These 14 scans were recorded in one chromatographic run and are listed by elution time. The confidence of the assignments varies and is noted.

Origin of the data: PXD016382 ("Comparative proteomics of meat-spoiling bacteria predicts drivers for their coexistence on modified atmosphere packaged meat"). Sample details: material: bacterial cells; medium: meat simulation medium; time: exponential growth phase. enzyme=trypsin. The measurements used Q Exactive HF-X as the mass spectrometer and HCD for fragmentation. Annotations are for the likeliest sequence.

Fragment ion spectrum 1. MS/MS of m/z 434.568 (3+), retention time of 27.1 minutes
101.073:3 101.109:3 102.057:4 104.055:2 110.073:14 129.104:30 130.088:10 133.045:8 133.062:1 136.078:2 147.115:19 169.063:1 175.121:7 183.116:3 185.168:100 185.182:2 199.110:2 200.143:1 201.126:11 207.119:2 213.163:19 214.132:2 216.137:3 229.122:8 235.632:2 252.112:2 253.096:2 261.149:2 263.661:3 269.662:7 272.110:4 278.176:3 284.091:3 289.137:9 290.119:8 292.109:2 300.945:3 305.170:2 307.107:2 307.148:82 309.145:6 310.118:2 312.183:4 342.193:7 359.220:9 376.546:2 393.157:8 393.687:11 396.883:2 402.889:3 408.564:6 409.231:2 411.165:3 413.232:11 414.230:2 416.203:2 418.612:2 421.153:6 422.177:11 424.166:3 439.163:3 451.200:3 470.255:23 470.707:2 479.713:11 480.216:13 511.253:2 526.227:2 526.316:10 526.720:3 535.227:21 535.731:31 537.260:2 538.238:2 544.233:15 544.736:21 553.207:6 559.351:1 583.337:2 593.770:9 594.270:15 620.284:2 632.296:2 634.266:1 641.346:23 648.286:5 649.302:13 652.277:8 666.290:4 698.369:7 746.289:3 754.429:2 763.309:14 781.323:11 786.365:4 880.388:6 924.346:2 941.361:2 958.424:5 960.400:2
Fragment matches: nothing assigned
Potential peptides: not identified

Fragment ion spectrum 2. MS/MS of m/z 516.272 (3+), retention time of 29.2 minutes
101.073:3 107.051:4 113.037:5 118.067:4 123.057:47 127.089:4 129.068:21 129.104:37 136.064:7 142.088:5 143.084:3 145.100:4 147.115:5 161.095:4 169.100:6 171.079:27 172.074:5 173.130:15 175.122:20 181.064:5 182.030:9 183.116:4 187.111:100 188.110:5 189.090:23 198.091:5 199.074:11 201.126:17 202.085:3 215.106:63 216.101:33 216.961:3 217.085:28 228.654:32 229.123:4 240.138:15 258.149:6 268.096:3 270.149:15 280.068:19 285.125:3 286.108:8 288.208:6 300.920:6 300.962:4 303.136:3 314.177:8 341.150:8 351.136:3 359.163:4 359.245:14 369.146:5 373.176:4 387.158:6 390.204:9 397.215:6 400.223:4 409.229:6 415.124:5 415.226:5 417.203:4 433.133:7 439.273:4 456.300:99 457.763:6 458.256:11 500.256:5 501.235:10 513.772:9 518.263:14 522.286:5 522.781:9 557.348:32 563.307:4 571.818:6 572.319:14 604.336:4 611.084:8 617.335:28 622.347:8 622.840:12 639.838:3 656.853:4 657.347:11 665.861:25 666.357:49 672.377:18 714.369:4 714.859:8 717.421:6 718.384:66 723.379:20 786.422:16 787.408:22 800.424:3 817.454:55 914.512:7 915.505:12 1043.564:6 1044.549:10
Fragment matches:
y1 +R: 175.122
y2 +I: 288.208
y3 +A: 359.245
y4 +P: 456.300
y4²⁺: 228.654
y5 +T: 557.348
y6 +D: 672.377
y7 +N[+0.9840]: 787.408
y8 +K: 915.505
y8²⁺: 458.256
y9 +E: 1044.549
y9²⁺: 522.781
y10²⁺ +V: 572.319
y11²⁺ +T: 622.840
y12²⁺ +S: 666.357
y13²⁺ +N: 723.379
b2 +TN: 216.101
b3 +S: 303.136
y4-NH3: 439.273
y9-H2O²⁺: 513.772
y10-H2O²⁺: 563.307
y12-H2O²⁺: 657.347
y13-H2O²⁺: 714.369
y13-NH3²⁺: 714.859
b2-H2O: 198.091
b2-NH3: 199.074
b3-H2O: 285.125
b3-NH3: 286.108
b4-NH3: 387.158
int TPA: 270.149
int KN[+0.9840]D: 359.163
int EKN[+0.9840]: 373.176
int STVE: 417.203
Potential peptides:
1. TNSTVEKN[+0.9840]DTPAIR, 0.65
2. TN[+0.9840]STVEKNDTPAIR, 0.15
3. TNSTVEKNDTPAIR as its M+1 isotope, 0.05
4. none of these, 0.15
Taxon: Brochothrix thermosphacta

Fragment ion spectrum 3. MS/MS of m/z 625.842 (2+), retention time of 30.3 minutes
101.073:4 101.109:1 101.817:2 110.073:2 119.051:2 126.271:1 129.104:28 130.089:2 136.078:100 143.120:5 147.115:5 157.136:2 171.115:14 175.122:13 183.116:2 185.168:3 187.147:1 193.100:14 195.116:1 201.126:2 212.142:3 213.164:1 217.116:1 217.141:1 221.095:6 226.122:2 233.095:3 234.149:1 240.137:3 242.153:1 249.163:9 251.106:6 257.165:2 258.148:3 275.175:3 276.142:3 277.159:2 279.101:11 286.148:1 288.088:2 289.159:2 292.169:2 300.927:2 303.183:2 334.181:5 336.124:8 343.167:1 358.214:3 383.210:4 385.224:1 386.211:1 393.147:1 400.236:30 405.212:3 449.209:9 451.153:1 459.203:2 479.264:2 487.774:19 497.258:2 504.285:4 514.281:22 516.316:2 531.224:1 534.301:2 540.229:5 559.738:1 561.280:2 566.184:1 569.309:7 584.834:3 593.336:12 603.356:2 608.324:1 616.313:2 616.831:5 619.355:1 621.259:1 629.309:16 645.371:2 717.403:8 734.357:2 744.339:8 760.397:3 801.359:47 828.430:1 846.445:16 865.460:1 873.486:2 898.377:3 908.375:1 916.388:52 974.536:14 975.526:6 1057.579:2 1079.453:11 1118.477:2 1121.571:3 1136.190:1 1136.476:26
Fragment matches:
y1 +K: 147.115
y2 +Q: 275.175
y4 +LQ: 516.316
y5 +E: 645.371
y6 +D: 760.397
y7 +L: 873.486
y8 +T: 974.536
y8²⁺: 487.774
y9 +M[+15.9949]: 1121.571
y9²⁺: 561.280
b2 +KM[+15.9949]: 276.142
b6: 734.357
y1-H2O: 129.104
y1-NH3: 130.089
y2-H2O: 257.165
y2-NH3: 258.148
y3-H2O: 385.224
y3-NH3: 386.211
b2-CH4SO: 212.142
a1: 101.109
prec-CH4SO²⁺: 593.336
prec-NH3²⁺: 616.831
imm(Q): 101.073
Potential peptides:
1. KM[+15.9949]TLDELQQK as its M+1 isotope, 0.80
2. none of these, 0.20

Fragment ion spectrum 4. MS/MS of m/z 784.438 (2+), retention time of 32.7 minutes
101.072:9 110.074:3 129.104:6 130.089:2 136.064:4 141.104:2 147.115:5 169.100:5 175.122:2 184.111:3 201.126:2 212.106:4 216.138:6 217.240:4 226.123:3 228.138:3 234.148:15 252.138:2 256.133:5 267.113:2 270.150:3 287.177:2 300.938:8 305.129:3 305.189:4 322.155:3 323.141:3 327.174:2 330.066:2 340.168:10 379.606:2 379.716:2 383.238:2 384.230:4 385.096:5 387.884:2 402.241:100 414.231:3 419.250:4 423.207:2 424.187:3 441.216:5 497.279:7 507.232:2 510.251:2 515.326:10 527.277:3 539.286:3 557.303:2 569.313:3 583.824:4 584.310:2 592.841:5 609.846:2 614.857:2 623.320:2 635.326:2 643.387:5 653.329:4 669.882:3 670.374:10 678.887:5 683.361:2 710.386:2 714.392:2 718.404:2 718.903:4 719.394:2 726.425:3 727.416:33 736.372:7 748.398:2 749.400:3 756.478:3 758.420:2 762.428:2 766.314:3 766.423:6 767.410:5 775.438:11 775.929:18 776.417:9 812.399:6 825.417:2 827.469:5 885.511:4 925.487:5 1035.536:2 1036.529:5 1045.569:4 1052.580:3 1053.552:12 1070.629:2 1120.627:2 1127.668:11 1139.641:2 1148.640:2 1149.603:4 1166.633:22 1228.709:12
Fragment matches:
y1 +K: 147.115
y2 +S: 234.148
y3 +A: 305.189
y4 +P: 402.241
y5 +I: 515.326
y6 +Q: 643.387
y7 +I: 756.478
y8 +E: 885.511
y9 +K[+57.0215]: 1070.629
y10 +G: 1127.668
y11 +T: 1228.709
y11²⁺: 614.857
y12²⁺ +Q: 678.887
y13²⁺ +P: 727.416
b2 +NP: 212.106
b3 +Q: 340.168
b4 +T: 441.216
b6 +GK[+57.0215]: 683.361
b7 +E: 812.399
b8 +I: 925.487
b9 +Q: 1053.552
b9²⁺: 527.277
b10 +I: 1166.633
b10²⁺: 583.824
y1-H2O: 129.104
y1-NH3: 130.089
y2-H2O: 216.138
y3-H2O: 287.177
y4-H2O: 384.230
y12-H2O²⁺: 669.882
y12-NH3²⁺: 670.374
y13-H2O²⁺: 718.404
y13-NH3²⁺: 718.903
b3-H2O: 322.155
b3-NH3: 323.141
b4-H2O: 423.207
b4-NH3: 424.187
b9-H2O: 1035.536
b9-NH3: 1036.529
b10-NH3: 1149.603
a2: 184.111
prec-H2O²⁺: 775.438
prec-NH3²⁺: 775.929
int PA-CO: 141.104
int PA: 169.100
int PQ: 226.123
int PAS: 256.133
int PQT: 327.174
int PQTGK[+57.0215]: 569.313
imm(Q): 101.072
Potential peptides:
1. NPQTGK[+57.0215]EIQIPASK, 0.75
2. none of these, 0.25

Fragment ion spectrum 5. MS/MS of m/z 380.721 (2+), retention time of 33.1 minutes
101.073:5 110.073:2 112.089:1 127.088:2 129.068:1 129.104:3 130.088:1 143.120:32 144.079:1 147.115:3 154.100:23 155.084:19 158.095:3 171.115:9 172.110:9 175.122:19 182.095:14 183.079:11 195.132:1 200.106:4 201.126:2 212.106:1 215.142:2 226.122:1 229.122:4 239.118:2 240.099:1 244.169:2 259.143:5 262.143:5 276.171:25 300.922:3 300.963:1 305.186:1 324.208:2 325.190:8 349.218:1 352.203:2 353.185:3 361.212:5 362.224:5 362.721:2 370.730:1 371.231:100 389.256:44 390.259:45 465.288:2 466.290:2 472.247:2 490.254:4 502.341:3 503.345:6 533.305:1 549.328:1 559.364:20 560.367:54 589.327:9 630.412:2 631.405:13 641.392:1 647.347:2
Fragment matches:
y1 +K: 147.115
y2 +D: 262.143
y3 +V: 361.212
y4 +E: 490.254
y5 +V: 589.327
b2 +GL: 171.115
y1-H2O: 129.104
y1-NH3: 130.088
y4-H2O: 472.247
a2: 143.120
Potential peptides:
1. GLVEVDK as its M+1 isotope, 0.85
2. none of these, 0.15
PTMs: none
Calculated mass: 758.4174 Da
Taxon: Brochothrix thermosphacta

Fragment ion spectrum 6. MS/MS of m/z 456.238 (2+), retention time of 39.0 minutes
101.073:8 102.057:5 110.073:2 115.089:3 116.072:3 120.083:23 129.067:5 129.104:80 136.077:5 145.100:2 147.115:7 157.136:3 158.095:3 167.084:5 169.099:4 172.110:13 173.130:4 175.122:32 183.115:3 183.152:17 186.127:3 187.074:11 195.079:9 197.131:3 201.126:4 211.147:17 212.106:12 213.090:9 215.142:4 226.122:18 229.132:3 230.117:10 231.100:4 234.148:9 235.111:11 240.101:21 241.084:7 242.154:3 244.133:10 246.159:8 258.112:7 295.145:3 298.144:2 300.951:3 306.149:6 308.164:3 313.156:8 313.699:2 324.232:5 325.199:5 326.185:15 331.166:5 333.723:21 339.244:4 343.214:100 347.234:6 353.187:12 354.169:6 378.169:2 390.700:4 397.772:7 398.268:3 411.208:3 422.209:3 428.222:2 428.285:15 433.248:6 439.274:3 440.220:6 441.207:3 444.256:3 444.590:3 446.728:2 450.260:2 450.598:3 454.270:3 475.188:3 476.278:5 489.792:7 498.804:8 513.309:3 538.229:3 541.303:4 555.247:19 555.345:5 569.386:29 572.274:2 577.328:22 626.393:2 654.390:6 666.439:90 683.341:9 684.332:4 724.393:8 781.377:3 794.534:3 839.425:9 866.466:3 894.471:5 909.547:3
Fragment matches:
y1 +K: 147.115
y2 +S: 234.148
y3 +L: 347.234
y4 +E: 476.278
y7 +FSE: 839.425
b3 +AFS: 306.149
y1-H2O: 129.104
y7-H2O²⁺: 411.208
prec-H2O²⁺: 446.728
imm(E): 102.057
imm(F): 120.083
Potential peptides:
1. AFSEELSK as its M+1 isotope, 0.80
2. none of these, 0.20

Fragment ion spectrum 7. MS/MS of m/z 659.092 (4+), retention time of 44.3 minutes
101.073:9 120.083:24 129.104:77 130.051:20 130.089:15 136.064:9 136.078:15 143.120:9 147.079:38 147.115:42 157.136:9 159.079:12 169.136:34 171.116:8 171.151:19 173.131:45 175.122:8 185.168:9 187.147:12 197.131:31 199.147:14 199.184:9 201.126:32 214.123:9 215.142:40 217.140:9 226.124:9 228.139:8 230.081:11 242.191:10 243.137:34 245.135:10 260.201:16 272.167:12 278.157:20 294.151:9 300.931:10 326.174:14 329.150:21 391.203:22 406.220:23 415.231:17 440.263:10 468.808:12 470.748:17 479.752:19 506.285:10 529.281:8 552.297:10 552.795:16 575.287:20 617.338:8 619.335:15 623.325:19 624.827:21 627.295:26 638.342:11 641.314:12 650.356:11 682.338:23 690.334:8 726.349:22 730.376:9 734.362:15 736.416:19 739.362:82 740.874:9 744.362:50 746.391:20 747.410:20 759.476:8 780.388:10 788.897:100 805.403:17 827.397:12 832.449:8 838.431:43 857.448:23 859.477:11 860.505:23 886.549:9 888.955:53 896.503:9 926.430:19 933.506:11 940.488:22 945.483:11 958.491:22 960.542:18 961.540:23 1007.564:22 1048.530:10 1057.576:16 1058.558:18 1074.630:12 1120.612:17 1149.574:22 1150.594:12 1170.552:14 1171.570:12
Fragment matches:
y1 +K: 147.115
y2 +M: 278.157
y3 +Q: 406.220
y5 +NV: 619.335
y6 +D: 734.362
y7 +A: 805.403
y8 +K: 933.506
y9 +D: 1048.530
y10 +T: 1149.574
y10²⁺: 575.287
y11²⁺ +V: 624.827
y12²⁺ +D: 682.338
y13²⁺ +N: 739.362
y14²⁺ +V: 788.897
y15²⁺ +V: 838.431
y16²⁺ +T: 888.955
b2 +LK: 242.191
b8: 744.362
b9 +I: 857.448
b10 +T: 958.491
b10²⁺: 479.752
b11 +V: 1057.576
b11²⁺: 529.281
y1-H2O: 129.104
y1-NH3: 130.089
y14-NH3²⁺: 780.388
b8-H2O: 726.349
b10-H2O: 940.488
b10-H2O²⁺: 470.748
int N[+0.9840]GG: 230.081
int VND: 329.150
imm(Q): 101.073
Potential peptides:
1. LKGEN[+0.9840]GGSITVVNDVTDKADNVQMK, 0.90
PTMs: deamidation on N5
Calculated mass: 2632.3014 Da
Taxon: Brochothrix thermosphacta

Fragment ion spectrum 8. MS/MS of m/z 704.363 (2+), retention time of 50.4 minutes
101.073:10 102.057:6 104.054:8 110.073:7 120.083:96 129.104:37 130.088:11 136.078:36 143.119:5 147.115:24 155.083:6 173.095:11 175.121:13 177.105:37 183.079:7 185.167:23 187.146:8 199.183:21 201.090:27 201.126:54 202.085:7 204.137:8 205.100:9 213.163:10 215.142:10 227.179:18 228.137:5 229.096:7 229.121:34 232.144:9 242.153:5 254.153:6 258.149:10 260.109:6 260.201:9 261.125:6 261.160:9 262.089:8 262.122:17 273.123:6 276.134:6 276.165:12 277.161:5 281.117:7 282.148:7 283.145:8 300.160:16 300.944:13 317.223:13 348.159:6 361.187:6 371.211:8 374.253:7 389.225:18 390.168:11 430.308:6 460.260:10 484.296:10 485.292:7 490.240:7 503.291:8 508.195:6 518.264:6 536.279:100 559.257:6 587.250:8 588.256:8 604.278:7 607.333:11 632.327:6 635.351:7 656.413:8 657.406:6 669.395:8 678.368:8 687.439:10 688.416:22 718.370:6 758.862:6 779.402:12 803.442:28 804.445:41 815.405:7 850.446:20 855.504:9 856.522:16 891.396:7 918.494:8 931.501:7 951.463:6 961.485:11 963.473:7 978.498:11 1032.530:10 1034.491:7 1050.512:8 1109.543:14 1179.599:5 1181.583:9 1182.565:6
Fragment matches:
y1 +K: 147.115
y4 +PYE: 536.279
y5 +V: 635.351
y7 +PA: 803.442
b2 +DL: 229.121
b4 +FN: 490.240
b5 +N: 604.278
y1-H2O: 129.104
y1-NH3: 130.088
y2-H2O: 258.149
y4-H2O: 518.264
b5-NH3: 587.250
b9-NH3: 951.463
a2: 201.126
int NPA: 283.145
int PYE: 390.168
imm(E): 102.057
imm(F): 120.083
imm(Y): 136.078
b5-NH3 13C: 588.256
y7 13C: 804.445
Potential peptides:
1. DLFNNPAVPYEK as its M+1 isotope, 0.85
2. none of these, 0.15
PTMs: none
Calculated mass: 1405.6878 Da
Taxon: Brochothrix thermosphacta

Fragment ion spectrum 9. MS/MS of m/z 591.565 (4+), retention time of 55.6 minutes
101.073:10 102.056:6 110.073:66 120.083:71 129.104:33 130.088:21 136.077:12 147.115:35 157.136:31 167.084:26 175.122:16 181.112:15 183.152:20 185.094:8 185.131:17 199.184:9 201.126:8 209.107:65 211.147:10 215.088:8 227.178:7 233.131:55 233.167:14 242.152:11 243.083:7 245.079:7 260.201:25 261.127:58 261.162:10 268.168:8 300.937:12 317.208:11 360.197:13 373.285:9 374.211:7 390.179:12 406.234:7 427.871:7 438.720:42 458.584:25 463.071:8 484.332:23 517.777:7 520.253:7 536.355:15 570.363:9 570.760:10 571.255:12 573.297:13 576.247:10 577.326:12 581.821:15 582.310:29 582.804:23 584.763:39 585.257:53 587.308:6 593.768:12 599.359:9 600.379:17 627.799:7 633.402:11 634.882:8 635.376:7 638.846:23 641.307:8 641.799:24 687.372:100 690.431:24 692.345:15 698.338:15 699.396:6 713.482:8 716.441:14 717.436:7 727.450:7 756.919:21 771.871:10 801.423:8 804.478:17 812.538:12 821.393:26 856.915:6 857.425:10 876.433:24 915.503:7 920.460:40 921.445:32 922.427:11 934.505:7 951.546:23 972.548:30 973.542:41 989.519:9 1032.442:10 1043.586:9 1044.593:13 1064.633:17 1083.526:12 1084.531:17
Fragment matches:
y1 +K: 147.115
y2 +I: 260.201
y3 +I: 373.285
y4 +Y: 536.355
y5 +P: 633.402
y5²⁺: 317.208
y6 +G: 690.431
y7 +N: 804.478
y8 +F: 951.546
y9 +L: 1064.633
b11²⁺: 593.768
y1-H2O: 129.104
y1-NH3: 130.088
y8-NH3: 934.505
b10-NH3: 1032.442
b11-H2O²⁺: 584.763
b11-NH3²⁺: 585.257
b12-H2O²⁺: 641.307
b12-NH3²⁺: 641.799
b13-NH3²⁺: 698.338
b14-NH3²⁺: 771.871
b16-H2O²⁺: 856.915
b16-NH3²⁺: 857.425
a1: 101.073
prec-NH3⁴⁺: 587.308
int PYI: 374.211
imm(E): 102.056
imm(H): 110.073
imm(F): 120.083
imm(Y): 136.077
Potential peptides:
1. QGDKFGTDAEHILFNGPYIIK, 0.90
PTMs: none
Calculated mass: 2362.1957 Da

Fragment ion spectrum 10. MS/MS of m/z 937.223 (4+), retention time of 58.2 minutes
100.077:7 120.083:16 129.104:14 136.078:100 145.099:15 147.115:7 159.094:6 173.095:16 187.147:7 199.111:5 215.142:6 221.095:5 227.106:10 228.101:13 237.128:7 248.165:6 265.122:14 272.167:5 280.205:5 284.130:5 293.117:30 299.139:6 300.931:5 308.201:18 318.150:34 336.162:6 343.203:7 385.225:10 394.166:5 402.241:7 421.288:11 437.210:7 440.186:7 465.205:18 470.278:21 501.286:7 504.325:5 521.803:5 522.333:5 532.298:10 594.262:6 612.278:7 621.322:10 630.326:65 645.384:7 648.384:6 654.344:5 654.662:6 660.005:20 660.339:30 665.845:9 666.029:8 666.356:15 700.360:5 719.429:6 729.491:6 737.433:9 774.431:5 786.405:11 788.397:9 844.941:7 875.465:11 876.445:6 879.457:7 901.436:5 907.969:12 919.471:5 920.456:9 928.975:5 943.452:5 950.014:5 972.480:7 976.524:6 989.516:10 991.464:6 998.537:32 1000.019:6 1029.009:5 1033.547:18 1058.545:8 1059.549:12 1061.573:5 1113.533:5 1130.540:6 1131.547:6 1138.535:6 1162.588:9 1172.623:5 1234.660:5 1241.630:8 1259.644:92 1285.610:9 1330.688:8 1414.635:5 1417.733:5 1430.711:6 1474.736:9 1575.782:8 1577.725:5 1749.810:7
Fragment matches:
y1 +K: 147.115
y2 +T: 248.165
y3 +H: 385.225
y4 +F: 532.298
y5 +L: 645.384
y6 +E: 774.431
y7 +T: 875.465
y8 +T: 976.524
y9 +G: 1033.547
y10 +E: 1162.588
y11 +P: 1259.644
y11²⁺: 630.326
y12 +A: 1330.688
y12²⁺: 665.845
y13 +S: 1417.733
y14 +G: 1474.736
y15 +T: 1575.782
y15²⁺: 788.397
y16²⁺ +L: 844.941
y18²⁺ +PI: 950.014
y19²⁺ +P: 998.537
y19³⁺: 666.029
b2 +AT: 173.095
b3 +Y: 336.162
b4 +E: 465.205
b5 +F: 612.278
b15: 1749.810
b18²⁺ +PPI: 1029.009
y1-H2O: 129.104
y11-H2O: 1241.630
y11-H2O²⁺: 621.322
y13-H2O²⁺: 700.360
b3-H2O: 318.150
b5-H2O: 594.262
a2: 145.099
a4: 437.210
int LT-CO: 187.147
int PE-CO: 199.111
int LT: 215.142
int PE: 227.106
int TY-CO: 237.128
int TY: 265.122
int PEG: 284.130
int YE: 293.117
int PPI: 308.201
int KVD: 343.203
int TYE: 394.166
int PPIL: 421.288
int YEF: 440.186
int PPILT: 522.333
imm(F): 120.083
imm(Y): 136.078
Potential peptides:
1. ATYEFFNDNGFTKVDPPILTGSAPEGTTELFHTK as its M+1 isotope, 0.90
2. ATYEFFNDN[+0.9840]GFTKVDPPILTGSAPEGTTELFHTK, 0.05
The extra dalton could be deamidation or an isotope peak.
PTMs: none
Calculated mass: 3743.7995 Da

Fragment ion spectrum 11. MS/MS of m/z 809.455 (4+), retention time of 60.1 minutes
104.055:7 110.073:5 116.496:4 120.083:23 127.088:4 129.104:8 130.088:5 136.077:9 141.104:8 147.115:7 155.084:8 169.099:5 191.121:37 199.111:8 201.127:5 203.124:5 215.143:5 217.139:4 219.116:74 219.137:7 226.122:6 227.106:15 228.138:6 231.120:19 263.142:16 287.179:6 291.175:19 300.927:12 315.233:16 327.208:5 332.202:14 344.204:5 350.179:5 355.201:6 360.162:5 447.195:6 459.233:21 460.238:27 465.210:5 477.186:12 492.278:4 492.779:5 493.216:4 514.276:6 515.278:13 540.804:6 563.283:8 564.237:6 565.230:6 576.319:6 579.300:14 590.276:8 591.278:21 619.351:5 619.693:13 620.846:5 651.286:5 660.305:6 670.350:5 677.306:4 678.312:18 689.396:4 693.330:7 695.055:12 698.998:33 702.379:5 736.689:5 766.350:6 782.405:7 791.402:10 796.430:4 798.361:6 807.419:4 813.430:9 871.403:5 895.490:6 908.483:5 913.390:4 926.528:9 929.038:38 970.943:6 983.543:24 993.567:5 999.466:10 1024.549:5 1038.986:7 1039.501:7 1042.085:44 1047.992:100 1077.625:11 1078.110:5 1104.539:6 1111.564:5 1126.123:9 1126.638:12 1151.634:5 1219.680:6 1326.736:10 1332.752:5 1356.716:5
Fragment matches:
y1 +K: 147.115
y5: 576.319
y6 +L: 689.396
y10: 1219.680
y11 +L: 1332.752
y16²⁺: 929.038
y16³⁺: 619.693
y17²⁺ +E: 993.567
y18²⁺ +P: 1042.085
y18³⁺: 695.055
y20²⁺ +PA: 1126.123
b7: 813.430
b8 +L: 926.528
b9 +G: 983.543
b9²⁺: 492.278
b10²⁺ +P: 540.804
b11 +A: 1151.634
y1-H2O: 129.104
y1-NH3: 130.088
int GPA: 226.122
imm(H): 110.073
imm(F): 120.083
b9²⁺ 13C: 492.779
Potential peptides:
1. FLHTLSNLGPAPEPNLTVLWSTRLPQGFK as its M+1 isotope, 0.90
PTMs: none
Calculated mass: 3232.7397 Da

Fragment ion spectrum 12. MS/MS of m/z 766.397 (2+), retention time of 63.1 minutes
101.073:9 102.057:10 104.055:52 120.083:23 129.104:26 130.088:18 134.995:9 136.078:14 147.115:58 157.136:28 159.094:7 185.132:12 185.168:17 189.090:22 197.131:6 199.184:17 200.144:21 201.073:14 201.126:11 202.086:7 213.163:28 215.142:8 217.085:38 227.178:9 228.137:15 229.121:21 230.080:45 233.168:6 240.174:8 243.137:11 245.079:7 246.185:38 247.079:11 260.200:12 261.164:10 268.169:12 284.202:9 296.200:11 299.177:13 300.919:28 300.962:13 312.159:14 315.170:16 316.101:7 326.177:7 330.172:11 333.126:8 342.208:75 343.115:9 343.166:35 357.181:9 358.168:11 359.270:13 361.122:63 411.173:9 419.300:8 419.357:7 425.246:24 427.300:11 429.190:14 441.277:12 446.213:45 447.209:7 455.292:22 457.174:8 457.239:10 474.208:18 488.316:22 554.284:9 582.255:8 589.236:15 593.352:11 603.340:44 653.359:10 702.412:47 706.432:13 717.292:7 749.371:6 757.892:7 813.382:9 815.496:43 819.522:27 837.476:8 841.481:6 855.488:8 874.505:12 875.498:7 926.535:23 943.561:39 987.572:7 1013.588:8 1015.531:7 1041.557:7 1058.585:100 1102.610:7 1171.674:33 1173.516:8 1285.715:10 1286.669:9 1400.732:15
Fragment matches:
y1 +K: 147.115
y2 +V: 246.185
y3 +I: 359.270
y4 +E: 488.316
y5 +D: 603.340
y6 +V: 702.412
y7 +L: 815.496
y8 +Q: 943.561
y9 +D: 1058.585
y10 +I: 1171.674
y11 +N: 1285.715
y12 +N[+0.9840]: 1400.732
b2 +MN[+0.9840]: 247.079
b3 +N: 361.122
b4 +I: 474.208
b5 +D: 589.236
b6 +Q: 717.292
b10: 1173.516
y1-H2O: 129.104
y1-NH3: 130.088
y8-NH3: 926.535
y9-NH3: 1041.557
b3-H2O: 343.115
b4-NH3: 457.174
a3: 333.126
a4: 446.213
prec-NH3²⁺: 757.892
int EIV: 342.208
int N[+0.9840]NI: 343.166
int IDQ: 357.181
int DEI: 358.168
imm(Q): 101.073
imm(E): 102.057
imm(M): 104.055
Potential peptides:
1. MN[+0.9840]NIDQLVDEIVK, 0.99
PTMs: deamidation on N2
Calculated mass: 1530.7600 Da
Taxon: Brochothrix thermosphacta

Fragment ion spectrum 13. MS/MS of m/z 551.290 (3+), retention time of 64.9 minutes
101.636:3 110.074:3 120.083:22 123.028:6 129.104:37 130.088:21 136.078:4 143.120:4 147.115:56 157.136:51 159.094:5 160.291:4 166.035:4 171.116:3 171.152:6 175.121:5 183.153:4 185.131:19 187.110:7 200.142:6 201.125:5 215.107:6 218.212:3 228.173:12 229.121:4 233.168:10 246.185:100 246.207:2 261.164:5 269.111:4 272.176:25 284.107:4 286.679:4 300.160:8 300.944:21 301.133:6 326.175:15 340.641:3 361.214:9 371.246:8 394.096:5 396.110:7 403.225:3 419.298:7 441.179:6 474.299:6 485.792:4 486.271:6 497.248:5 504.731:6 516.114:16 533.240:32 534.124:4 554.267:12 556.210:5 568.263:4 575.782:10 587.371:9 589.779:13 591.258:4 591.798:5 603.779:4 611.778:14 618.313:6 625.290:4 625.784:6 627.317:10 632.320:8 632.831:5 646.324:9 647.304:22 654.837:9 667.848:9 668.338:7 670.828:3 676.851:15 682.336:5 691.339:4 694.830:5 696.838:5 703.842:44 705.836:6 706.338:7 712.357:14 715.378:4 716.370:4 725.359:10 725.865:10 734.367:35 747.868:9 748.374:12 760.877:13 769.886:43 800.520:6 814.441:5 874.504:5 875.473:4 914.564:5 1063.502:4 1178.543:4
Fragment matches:
y1 +K: 147.115
y2 +V: 246.185
y3 +D: 361.214
y4 +L: 474.299
y10²⁺: 591.798
y11²⁺ +A: 627.317
y12²⁺ +V: 676.851
y13²⁺ +D: 734.367
y14²⁺ +A: 769.886
b2 +LA: 185.131
b3 +D: 300.160
y1-H2O: 129.104
y1-NH3: 130.088
y2-H2O: 228.173
y11-H2O²⁺: 618.313
y12-H2O²⁺: 667.848
y12-NH3²⁺: 668.338
y13-H2O²⁺: 725.359
y14-H2O²⁺: 760.877
a2: 157.136
int VA-CO: 143.120
int VA: 171.116
int DV-CO: 187.110
int LD-CO: 201.125
int DV: 215.107
int LD: 229.121
y13-H2O²⁺ 13C: 725.865
Potential peptides:
1. LADVAPTMLDLLDVK with a calcium ion in place of two protons (+37.947 Da); the site is not settled, 0.90

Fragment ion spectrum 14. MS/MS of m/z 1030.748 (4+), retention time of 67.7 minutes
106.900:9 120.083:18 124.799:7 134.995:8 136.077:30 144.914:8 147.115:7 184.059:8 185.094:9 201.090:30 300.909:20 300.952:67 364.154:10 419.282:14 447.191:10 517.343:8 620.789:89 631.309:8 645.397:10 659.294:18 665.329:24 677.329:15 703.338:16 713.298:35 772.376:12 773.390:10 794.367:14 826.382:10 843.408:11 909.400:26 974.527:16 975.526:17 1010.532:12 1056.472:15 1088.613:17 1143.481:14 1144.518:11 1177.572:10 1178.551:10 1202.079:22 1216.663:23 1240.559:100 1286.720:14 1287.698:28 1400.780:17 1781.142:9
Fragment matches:
y7: 665.329
y8 +E: 794.367
y9 +D: 909.400
y10 +F: 1056.472
y12 +PS: 1240.559
y12²⁺: 620.789
y13²⁺ +L: 677.329
b2 +AE: 201.090
b3 +Y: 364.154
b6 +PEL: 703.338
b10: 1177.572
int PSFD: 447.191
imm(F): 120.083
imm(Y): 136.077
Potential peptides:
1. AEYPELAQQFVDSFEGKLPAGWDADLPSFDEGSSTASR as its M+2 isotope, 0.85
2. none of these, 0.15
PTMs: none
Calculated mass: 4116.8865 Da
Taxon: Brochothrix thermosphacta